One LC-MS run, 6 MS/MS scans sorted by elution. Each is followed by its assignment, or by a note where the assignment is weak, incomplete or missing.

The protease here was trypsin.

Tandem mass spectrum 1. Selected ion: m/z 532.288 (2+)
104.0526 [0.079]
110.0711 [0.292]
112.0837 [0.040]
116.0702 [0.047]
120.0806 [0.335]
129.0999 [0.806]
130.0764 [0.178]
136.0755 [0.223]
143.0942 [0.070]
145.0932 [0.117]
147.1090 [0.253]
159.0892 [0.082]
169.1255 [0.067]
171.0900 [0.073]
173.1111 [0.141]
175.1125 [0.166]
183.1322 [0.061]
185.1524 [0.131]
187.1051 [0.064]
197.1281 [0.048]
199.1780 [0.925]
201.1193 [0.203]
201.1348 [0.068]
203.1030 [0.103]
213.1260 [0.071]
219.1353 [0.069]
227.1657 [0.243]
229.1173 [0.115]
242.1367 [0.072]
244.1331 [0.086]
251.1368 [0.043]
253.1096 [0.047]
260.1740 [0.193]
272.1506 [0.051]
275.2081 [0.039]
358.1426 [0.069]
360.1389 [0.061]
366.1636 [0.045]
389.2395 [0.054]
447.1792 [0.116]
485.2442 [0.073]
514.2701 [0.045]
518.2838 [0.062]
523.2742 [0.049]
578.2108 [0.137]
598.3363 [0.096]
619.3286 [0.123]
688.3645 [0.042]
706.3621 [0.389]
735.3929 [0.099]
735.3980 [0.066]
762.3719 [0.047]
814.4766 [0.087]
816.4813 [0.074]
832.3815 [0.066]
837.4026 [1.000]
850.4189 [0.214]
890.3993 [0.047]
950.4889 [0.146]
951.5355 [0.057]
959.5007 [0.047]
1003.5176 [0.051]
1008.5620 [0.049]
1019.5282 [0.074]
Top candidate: LLMSTEEIK (about even); LIMSTEEIK (about even)
Peak assignments (top candidate):
  104.05 imm M
  199.18 a2
  360.14 int TEE
  389.24 y3
  518.28 y4
  619.33 y5
  706.36 y6
  837.40 y7
  950.49 y8

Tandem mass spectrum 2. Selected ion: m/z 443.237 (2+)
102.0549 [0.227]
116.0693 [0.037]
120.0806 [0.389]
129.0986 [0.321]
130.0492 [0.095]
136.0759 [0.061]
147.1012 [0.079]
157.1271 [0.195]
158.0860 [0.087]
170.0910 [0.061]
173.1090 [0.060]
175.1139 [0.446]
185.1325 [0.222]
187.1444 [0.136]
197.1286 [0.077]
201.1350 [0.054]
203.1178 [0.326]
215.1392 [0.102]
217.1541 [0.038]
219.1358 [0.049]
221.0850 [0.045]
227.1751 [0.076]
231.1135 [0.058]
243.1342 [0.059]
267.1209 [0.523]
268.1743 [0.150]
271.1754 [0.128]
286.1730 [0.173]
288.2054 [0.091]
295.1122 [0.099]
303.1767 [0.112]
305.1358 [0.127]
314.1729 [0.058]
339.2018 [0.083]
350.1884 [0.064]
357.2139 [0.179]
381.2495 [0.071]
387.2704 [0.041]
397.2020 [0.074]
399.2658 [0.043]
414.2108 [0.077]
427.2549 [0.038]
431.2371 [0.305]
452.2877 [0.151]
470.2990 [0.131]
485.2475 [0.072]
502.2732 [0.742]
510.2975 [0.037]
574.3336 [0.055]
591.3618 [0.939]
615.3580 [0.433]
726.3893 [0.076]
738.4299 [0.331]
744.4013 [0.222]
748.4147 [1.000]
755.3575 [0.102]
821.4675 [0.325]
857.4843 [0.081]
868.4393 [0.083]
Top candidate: M[Oxidation]FFGVLR (about even)
Peak assignments:
  120.08 imm F
  231.11 b2-CH4SO
  267.12 a2
  271.18 y2-NH3
  288.21 y2
  295.11 b2
  387.27 y3
  574.33 y5-NH3
  591.36 y5
  738.43 y6

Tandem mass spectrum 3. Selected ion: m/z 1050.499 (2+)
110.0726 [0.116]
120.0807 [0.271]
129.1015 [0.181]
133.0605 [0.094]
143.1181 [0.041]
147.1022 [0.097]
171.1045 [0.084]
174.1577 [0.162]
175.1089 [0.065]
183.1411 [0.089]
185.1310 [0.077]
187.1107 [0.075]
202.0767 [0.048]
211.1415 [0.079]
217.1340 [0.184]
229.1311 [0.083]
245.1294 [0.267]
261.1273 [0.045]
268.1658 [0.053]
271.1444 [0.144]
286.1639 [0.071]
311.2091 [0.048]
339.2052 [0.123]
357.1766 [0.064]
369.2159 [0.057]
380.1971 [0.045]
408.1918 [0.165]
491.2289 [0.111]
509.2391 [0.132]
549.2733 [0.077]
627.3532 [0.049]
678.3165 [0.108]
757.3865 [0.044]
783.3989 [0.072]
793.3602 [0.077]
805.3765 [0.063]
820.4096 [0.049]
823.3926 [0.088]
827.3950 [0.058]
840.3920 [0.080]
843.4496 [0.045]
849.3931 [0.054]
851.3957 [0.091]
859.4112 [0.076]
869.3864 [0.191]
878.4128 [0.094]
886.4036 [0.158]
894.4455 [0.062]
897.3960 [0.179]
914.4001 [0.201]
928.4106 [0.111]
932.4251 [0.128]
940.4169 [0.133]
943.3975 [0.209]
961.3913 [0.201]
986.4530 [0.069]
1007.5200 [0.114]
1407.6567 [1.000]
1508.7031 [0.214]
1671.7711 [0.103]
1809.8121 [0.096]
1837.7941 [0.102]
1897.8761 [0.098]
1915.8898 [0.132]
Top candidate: LAPFYTPLQEFDESWTR (highly likely)
Peak assignments:
  120.08 imm F
  185.13 b2
  339.21 int PLQ
  408.19 int PFY
  509.24 int PFYT
  549.27 y4
  678.32 y5
  940.42 y7
  1407.66 y11
  1508.70 y12
  1671.77 y13
  1897.88 y15-H2O
  1915.89 y15

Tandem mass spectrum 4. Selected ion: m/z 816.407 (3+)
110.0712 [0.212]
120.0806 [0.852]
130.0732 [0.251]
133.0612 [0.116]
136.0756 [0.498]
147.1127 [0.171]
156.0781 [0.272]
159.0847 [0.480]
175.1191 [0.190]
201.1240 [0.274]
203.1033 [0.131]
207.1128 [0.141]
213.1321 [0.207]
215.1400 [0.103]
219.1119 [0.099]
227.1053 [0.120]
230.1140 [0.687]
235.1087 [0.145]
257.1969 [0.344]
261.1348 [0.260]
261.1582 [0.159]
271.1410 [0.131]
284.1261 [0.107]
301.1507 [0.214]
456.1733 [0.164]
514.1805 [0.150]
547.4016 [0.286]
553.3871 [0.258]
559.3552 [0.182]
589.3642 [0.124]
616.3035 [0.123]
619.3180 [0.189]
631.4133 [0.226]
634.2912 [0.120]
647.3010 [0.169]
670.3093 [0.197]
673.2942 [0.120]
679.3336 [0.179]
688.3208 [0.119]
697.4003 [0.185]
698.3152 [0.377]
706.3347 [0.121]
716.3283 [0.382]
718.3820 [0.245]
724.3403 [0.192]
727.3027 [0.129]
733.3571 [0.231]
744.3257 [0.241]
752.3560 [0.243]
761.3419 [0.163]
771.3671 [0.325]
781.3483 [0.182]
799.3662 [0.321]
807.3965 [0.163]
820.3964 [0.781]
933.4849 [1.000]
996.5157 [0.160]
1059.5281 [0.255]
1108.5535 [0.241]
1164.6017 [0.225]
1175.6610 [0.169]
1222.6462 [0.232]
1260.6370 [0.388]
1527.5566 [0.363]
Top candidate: NGVNDWLSSTLGGNVLSNMAIER (highly likely)
Peak assignments:
  175.12 y1
  271.14 b3
  619.32 y5
  716.33 y6-NH3
  733.36 y6
  781.35 b7-H2O
  799.37 b7
  820.40 y7
  933.48 y8
  1260.64 y12

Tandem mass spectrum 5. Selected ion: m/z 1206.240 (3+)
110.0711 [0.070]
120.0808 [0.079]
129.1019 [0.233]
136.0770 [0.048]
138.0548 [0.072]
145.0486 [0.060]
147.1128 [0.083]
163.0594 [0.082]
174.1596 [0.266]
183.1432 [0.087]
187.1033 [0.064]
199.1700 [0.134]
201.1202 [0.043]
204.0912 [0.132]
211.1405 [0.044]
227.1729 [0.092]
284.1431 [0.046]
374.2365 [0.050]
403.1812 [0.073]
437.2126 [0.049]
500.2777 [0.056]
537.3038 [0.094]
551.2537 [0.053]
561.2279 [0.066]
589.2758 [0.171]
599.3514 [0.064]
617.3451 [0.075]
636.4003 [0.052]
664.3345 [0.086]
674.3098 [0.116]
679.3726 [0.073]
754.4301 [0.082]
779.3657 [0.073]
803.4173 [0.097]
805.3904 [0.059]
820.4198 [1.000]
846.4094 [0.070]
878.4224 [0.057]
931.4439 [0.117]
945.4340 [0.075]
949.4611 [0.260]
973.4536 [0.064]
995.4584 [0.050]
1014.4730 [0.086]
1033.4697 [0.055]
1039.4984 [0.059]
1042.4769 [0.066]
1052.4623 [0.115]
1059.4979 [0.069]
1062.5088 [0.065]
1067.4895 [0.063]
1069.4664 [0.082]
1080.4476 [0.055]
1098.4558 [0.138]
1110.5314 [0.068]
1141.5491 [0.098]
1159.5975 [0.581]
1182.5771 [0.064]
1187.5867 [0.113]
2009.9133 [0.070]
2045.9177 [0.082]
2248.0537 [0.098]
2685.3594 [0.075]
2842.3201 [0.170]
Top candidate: no confident match

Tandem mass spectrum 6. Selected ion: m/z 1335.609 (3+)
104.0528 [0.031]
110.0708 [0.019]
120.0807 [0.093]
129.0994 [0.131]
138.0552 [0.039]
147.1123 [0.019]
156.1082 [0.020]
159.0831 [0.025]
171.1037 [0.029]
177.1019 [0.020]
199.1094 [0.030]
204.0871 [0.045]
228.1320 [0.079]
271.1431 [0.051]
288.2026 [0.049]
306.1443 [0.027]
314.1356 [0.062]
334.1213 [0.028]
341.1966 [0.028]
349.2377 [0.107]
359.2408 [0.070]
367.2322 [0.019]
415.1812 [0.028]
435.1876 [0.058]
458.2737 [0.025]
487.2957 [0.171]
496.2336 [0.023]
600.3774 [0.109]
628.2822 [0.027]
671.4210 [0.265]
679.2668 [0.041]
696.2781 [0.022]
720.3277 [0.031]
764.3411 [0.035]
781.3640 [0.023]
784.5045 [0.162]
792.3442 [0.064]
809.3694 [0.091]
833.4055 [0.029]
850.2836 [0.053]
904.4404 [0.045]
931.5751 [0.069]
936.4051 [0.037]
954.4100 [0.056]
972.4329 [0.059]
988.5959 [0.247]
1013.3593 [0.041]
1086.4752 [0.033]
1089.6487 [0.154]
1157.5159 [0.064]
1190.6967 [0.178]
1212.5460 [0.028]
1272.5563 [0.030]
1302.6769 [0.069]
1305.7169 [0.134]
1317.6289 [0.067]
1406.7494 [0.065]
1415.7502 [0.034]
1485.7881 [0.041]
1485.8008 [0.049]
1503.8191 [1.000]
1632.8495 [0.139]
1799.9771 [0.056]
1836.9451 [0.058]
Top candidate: not identified